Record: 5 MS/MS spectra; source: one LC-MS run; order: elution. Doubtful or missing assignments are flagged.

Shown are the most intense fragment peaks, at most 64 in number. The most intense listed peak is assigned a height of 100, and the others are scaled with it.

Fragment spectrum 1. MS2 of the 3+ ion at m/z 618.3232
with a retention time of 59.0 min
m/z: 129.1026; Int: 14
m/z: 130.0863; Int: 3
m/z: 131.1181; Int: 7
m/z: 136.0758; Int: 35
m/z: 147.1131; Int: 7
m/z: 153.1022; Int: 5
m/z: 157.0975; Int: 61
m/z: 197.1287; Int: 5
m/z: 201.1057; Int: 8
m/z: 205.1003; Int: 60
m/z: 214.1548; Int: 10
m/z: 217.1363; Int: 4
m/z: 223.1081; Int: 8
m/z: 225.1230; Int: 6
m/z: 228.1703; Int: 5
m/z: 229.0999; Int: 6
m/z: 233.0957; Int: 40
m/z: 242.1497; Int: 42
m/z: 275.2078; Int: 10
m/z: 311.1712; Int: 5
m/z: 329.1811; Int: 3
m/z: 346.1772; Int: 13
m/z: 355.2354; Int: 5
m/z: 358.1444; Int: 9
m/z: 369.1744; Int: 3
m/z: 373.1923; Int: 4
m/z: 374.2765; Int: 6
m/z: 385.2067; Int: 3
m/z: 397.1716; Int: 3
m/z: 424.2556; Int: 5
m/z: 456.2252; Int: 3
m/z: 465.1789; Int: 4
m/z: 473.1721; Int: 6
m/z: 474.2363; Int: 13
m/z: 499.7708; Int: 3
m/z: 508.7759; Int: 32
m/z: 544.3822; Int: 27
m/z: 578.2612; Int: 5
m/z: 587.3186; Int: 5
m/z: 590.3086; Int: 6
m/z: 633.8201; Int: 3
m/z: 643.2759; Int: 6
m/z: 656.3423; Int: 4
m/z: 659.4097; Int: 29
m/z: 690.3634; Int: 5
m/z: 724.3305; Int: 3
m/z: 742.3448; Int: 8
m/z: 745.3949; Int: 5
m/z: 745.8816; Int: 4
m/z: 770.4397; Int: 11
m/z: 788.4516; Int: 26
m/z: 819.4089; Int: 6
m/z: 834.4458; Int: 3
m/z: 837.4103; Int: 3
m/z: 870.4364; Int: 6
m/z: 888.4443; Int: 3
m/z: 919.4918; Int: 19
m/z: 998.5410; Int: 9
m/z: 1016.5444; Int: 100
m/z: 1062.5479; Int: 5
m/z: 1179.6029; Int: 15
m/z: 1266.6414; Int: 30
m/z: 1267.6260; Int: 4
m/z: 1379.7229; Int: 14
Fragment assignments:
ion	m/z
y1	147.1131
y2	275.2078
y3	374.2765
y5	544.3822
y6	659.4097
y7	788.4516
y8	919.4918
y9	1016.5444
y9(2+)	508.7759
y10	1179.6029
y10(2+)	590.3086
y11	1266.6414
y11(2+)	633.8201
y12	1379.7229
y12(2+)	690.3634
b2	233.0957
b3	346.1772
b4	474.2363
b5	587.3186
b7	837.4103
y1-18	129.1026
y1-17	130.0863
y7-18	770.4397
y9-18	998.5410
y9-18(2+)	499.7708
y13-18(2+)	745.3949
y13-17(2+)	745.8816
b4-18	456.2252
b6-18	656.3423
b7-18	819.4089
a2	205.1003
int. PM-28	201.1057
int. LQ-28	214.1548
int. VK	228.1703
int. PM	229.0999
int. LQ	242.1497
int. QIS-18	311.1712
int. QIS	329.1811
int. LQI	355.2354
int. PME	358.1444
int. MLQ	373.1923
int. N[Deamidated]GIV	385.2067
int. PMEN[Deamidated]	473.1721
int. PMEN[Deamidated]GI	643.2759
imm(Y)	136.0758
Leading candidate: TMLQISYPMEN[Deamidated]GIVKK
Confidence: 99%
Chemical formula: C82H137N19O25S2 | Precursor mass error: +0.2 ppm | Backbone bonds with an ion: 13 of 15 | Species: Sordaria macrospora | Neutral mass: 1851.948 Da | Order not shown by the fragments: T1-M2, G12-I13

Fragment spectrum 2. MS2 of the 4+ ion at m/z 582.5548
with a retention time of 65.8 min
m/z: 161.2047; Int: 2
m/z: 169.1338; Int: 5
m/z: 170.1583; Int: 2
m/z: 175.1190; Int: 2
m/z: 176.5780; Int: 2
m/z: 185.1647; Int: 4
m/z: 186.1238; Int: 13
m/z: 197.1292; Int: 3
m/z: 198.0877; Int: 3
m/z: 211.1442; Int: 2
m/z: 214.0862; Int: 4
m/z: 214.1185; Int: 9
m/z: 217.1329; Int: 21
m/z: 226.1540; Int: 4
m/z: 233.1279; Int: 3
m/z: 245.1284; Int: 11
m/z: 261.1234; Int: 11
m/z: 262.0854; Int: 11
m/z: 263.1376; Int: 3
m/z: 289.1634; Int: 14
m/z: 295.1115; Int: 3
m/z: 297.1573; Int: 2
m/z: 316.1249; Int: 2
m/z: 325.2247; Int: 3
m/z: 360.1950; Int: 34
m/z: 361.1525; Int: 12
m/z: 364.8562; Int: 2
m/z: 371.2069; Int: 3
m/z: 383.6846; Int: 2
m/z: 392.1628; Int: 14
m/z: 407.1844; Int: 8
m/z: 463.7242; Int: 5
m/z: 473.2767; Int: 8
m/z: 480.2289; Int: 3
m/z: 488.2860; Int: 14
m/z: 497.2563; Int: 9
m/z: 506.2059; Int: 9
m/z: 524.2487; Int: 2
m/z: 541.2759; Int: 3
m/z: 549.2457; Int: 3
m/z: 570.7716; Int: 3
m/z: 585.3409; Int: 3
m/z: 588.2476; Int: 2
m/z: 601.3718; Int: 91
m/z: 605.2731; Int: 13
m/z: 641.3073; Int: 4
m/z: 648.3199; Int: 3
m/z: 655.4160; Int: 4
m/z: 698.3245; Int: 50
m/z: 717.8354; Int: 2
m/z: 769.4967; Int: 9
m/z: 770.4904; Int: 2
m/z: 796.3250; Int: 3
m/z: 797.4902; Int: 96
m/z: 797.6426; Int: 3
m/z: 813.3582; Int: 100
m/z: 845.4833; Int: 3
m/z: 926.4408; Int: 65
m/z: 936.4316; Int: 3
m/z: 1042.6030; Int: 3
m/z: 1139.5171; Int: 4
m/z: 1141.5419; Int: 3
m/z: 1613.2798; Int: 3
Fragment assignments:
ion	m/z
y1	175.1190
y3	289.1634
y4	360.1950
y5	497.2563
y7	641.3073
y8	698.3245
y9	813.3582
y9(2+)	407.1844
y10	926.4408
y10(2+)	463.7242
b2	226.1540
b4	488.2860
b5	601.3718
b7	797.4902
y5-17	480.2289
y9-17	796.3250
b3-18	371.2069
a7	769.4967
int. PV-28	169.1338
int. NV-28	186.1238
int. PV	197.1292
int. LP	211.1442
int. NV	214.1185
int. PF-28	217.1329
int. PY-28	233.1279
int. PF	245.1284
int. PY	261.1234
int. M[Oxidation]N	262.0854
int. YV	263.1376
int. FM[Oxidation]	295.1115
int. M[Oxidation]NV	361.1525
int. PFM[Oxidation]	392.1628
int. PYVL	473.2767
int. PFM[Oxidation]N	506.2059
int. PFM[Oxidation]NV	605.2731
Leading candidate: KPYVLPVPFM[Oxidation]NVLN[Deamidated]GGSHAGGR
Confidence: 40%
Competing matches: something else [60%]
Neutral mass: 2326.190 Da

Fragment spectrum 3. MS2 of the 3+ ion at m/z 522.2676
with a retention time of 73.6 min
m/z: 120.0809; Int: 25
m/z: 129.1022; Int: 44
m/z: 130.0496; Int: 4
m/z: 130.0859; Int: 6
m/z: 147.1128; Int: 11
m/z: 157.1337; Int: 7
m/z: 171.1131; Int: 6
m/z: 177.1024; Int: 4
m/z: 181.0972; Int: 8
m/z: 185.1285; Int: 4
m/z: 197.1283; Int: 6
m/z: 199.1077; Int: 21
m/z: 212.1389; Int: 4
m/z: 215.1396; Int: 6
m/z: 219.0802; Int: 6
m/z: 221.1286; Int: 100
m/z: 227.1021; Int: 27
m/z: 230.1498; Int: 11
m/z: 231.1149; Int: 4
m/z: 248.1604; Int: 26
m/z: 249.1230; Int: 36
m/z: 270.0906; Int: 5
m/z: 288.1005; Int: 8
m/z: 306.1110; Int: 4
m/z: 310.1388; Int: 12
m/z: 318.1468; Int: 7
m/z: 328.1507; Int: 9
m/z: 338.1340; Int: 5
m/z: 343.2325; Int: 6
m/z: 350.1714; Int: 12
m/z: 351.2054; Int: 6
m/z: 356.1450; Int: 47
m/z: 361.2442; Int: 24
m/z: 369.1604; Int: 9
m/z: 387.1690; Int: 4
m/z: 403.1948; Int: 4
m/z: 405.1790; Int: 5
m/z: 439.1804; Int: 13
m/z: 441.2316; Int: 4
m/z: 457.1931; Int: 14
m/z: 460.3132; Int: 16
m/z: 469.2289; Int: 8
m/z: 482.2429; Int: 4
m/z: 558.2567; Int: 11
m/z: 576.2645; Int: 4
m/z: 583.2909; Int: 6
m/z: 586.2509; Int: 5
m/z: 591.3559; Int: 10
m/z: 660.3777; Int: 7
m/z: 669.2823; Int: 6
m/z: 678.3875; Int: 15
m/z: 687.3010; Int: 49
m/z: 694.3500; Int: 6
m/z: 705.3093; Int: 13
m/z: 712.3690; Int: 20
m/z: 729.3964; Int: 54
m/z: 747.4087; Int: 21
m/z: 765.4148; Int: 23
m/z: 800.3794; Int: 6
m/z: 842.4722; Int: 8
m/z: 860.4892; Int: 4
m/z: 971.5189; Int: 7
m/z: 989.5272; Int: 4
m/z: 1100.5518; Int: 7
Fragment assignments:
ion	m/z
y1	147.1128
y2	248.1604
y3	361.2442
y4	460.3132
y5	591.3559
y6	678.3875
y7	747.4087
y8	860.4892
y9	989.5272
b2	249.1230
b3	350.1714
b5	576.2645
b6	705.3093
y1-18	129.1022
y1-17	130.0859
y2-18	230.1498
y3-18	343.2325
y6-18	660.3777
y7-18	729.3964
y8-18	842.4722
y9-18	971.5189
b2-18	231.1149
b5-18	558.2567
b6-18	687.3010
b7-18	800.3794
a2	221.1286
int. TP-28	171.1131
int. TP-18	181.0972
int. LT-18	197.1283
int. TP	199.1077
int. LT	215.1396
int. SM	219.0802
int. PE	227.1021
int. S[Dehydrated]SM-18	270.0906
int. S[Dehydrated]SM	288.1005
int. TPE-18	310.1388
int. SMV	318.1468
int. TPE	328.1507
int. PEE-18	338.1340
int. PEE	356.1450
int. S[Dehydrated]SMV	387.1690
int. TPEE	457.1931
int. PEEI	469.2289
imm(F)	120.0809
Leading candidate: TFTPEEIS[Dehydrated]SMVLTK
Confidence: 65%
Competing matches: TFTPEE[Dehydrated]ISSMVLTK [10%]; something else [25%]
These differ only in where the modification sits.
Neutral mass: 1563.781 Da

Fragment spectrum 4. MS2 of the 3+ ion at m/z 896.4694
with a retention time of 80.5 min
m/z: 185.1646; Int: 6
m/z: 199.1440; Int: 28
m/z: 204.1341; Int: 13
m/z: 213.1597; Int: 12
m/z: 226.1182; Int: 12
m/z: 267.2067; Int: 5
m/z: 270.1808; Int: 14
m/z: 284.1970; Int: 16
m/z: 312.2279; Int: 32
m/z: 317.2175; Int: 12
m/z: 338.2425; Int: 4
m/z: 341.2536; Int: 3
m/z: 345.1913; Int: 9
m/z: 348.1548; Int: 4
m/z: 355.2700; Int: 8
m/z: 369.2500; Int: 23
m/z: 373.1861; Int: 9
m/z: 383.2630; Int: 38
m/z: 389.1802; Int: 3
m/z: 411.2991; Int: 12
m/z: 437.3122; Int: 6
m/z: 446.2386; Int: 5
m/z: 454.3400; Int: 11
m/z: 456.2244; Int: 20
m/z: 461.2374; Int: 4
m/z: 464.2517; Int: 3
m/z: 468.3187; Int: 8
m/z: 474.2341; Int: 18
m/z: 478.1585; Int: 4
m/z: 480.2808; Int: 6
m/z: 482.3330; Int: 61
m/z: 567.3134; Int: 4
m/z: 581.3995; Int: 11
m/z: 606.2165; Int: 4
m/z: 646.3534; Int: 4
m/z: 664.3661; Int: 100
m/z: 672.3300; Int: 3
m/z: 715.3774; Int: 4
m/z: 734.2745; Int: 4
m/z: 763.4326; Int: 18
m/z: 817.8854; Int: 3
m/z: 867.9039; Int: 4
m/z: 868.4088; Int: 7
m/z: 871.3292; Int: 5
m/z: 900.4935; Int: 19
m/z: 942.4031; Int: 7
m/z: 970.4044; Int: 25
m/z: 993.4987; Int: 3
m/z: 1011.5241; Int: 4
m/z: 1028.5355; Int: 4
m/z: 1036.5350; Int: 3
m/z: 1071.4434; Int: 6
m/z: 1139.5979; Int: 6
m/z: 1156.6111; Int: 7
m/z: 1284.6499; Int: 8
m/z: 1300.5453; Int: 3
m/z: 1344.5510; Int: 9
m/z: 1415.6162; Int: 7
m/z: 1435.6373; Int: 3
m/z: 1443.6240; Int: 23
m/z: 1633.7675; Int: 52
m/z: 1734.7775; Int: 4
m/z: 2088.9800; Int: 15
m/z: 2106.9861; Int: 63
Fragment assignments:
ion	m/z
y2	204.1341
y3	317.2175
y4	480.2808
y5	567.3134
y6	664.3661
y7	763.4326
y8	900.4935
y10	1156.6111
y14	1633.7675
y15(2+)	867.9039
y19	2106.9861
b2	199.1440
b3	312.2279
b4	411.2991
b5	482.3330
b6	581.3995
y6-18	646.3534
y9-17	1011.5241
y19-18	2088.9800
a5	454.3400
int. VL-28	185.1646
int. VL	213.1597
int. PGA	226.1182
int. VAV	270.1808
int. LVA	284.1970
int. PSY	348.1548
int. PGAF	373.1861
int. VLVA	383.2630
int. PSYL	461.2374
int. PGAFT	474.2341
int. PTC[Trioxidation]Q	478.1585
int. PTC[Trioxidation]QQ	606.2165
int. PTC[Trioxidation]QQQ	734.2745
y15(2+) isotope	868.4088
Leading candidate: VVLVAVPGAFTPTC[Trioxidation]QQQHVPSYLGK
Confidence: 90%
Chemical formula: C121H191N31O36S | Precursor mass error: +2.8 ppm | Backbone bonds with an ion: 15 of 24 | Species: Sordaria macrospora | Neutral mass: 2686.386 Da | Order not shown by the fragments: P7-F10, P12-Q15, G24-K25

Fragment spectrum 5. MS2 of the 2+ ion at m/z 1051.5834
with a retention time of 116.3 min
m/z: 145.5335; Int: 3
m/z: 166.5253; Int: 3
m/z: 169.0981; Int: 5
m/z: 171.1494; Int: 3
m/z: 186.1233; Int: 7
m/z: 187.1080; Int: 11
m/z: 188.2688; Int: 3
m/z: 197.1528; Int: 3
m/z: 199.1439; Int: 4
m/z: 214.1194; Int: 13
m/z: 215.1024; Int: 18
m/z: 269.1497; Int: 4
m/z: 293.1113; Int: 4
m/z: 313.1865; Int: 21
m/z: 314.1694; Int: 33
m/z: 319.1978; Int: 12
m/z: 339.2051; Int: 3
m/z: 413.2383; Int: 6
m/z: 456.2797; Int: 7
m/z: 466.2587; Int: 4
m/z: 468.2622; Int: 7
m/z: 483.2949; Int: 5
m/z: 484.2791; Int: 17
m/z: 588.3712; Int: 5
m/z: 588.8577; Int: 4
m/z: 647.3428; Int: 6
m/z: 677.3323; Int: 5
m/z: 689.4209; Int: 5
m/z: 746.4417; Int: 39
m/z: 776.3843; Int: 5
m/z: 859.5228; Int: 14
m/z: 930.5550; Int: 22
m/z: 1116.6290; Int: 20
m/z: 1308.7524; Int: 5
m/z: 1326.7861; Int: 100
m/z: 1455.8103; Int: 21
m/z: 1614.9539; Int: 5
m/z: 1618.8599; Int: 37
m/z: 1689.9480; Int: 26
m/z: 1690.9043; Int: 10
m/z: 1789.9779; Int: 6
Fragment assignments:
ion	m/z
y3	319.1978
y6	588.3712
y7	689.4209
y8	746.4417
y9	859.5228
y10	930.5550
y11	1116.6290
y13	1326.7861
y14	1455.8103
y15	1618.8599
y16	1689.9480
b2	215.1024
b3	314.1694
b4	413.2383
b5	484.2791
b6	647.3428
b7	776.3843
y13-18	1308.7524
b5-18	466.2587
a2	187.1080
a5	456.2797
int. VV-28	171.1494
int. VV	199.1439
int. YE	293.1113
int. PIWA	468.2622
Leading candidate: N[Deamidated]VVVAYEPIWAIGTGLVATK
Confidence: 80%
Competing matches: something else [20%]
Neutral mass: 2101.152 Da

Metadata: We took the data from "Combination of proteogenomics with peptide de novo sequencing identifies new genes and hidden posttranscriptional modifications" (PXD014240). Sample organism: Sordaria macrospora. Experimental condition: strain: R19027 (wild type); genotype: wild type; genome: PRJNA391581; material: mycelium; time: 7 days; medium: BMM liquid medium; method: trypsin digestion, pH 8. Proteins were subjected to digestion with trypsin.